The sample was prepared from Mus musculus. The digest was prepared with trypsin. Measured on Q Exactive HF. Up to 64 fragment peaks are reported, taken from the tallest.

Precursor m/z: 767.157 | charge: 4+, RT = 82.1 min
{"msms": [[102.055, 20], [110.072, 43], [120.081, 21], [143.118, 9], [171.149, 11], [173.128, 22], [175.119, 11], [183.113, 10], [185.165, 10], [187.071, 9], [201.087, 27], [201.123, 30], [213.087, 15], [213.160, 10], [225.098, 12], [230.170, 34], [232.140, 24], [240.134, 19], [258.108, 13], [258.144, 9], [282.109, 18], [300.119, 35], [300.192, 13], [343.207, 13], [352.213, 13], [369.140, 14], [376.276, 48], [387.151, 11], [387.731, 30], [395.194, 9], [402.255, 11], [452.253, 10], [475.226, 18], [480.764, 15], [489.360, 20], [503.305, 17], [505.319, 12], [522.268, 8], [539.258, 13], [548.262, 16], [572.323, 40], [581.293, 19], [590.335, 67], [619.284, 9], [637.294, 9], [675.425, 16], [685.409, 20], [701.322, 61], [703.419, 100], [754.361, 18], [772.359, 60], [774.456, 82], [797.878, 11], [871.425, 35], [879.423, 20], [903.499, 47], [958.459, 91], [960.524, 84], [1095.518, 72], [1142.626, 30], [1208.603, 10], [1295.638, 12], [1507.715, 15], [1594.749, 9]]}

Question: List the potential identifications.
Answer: [TMT6plex]-TATSLAEGLSLVVSPDSIHSVAPENEGR
P(correct): 0.99

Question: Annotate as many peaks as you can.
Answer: y1 = 175.119, y2 = 232.140, y4 = 475.226, y6 = 701.322, y7 = 772.359, y8 = 871.425, y9 = 958.459, y10 = 1095.518, y10^2 = 548.262, y11 = 1208.603, y12 = 1295.638, y14 = 1507.715, y14^2 = 754.361, y15 = 1594.749, y15^2 = 797.878, b2 = 402.255, b3 = 503.305, b4 = 590.335, b5 = 703.419, b6 = 774.456, b7 = 903.499, b8 = 960.524, y10-H2O^2 = 539.258, b4-H2O = 572.323, b5-H2O = 685.409, b10-H2O = 1142.626, a5 = 675.425, int(SL-CO) = 173.128, int(SL-H2O) = 183.113, int(LV-CO) = 185.165, int(EG) = 187.071, int(AE) = 201.087, int(SL) = 201.123, int(PD) = 213.087, int(LV) = 213.160, int(HS) = 225.098, int(GLS-H2O) = 240.134, int(AEG) = 258.108, int(GLS) = 258.144, int(SPD-H2O) = 282.109, int(SPD) = 300.119, int(SLV) = 300.192, int(SPDS) = 387.151, int(PDSIHS) = 637.294, immonium E = 102.055, immonium H = 110.072, cleaved tag = 230.170

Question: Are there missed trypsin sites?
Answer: There are none.

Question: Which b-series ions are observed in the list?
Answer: b2, b3, b4, b5, b6, b7 and b8.

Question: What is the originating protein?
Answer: Transmembrane protein 43 (Tmem43, Q9DBS1), residues 60 to 87.